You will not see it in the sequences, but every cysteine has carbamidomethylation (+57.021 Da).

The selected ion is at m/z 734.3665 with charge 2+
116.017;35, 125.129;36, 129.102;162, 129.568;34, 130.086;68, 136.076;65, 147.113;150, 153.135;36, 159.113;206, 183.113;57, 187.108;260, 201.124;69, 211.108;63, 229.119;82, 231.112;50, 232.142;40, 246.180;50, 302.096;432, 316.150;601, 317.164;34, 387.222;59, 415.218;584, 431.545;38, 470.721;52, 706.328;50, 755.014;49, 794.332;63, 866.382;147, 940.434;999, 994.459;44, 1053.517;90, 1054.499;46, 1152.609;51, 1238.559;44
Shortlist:
1) SVEVIPHESDEVK	very strong, 99%
Chemical formula: C63H102N16O24 | Share of listed intensity explained: 73% | Protein: DnaJ heat shock amino-terminal domain protein (MFH8.9, Q9FGM2) | Protein positions: 463-475 | Taxon: Arabidopsis thaliana | Precursor neutral mass: 1466.718 Da
Identified fragments:
129.102 y1-18
130.086 y1-17
147.113 y1
159.113 a2
187.108 b2
201.124 int. VE-28
211.108 int. VE-18
229.119 int. VE
246.180 y2
316.150 b3
387.222 a4
415.218 b4
470.721 y8^2
706.328 y6
940.434 y8
1053.517 y9

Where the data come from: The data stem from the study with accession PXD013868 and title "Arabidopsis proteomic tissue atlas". The sample under study is from Arabidopsis thaliana. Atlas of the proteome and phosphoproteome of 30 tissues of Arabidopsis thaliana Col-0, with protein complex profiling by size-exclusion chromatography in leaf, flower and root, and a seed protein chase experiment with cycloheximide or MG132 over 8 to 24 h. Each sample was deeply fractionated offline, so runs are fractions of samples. Recorded for this sample: strain: Columbia-0; genotype: wild type. Digestion protease: trypsin. The peptide ions were fragmented by HCD; the mass spectrometer was Q Exactive HF.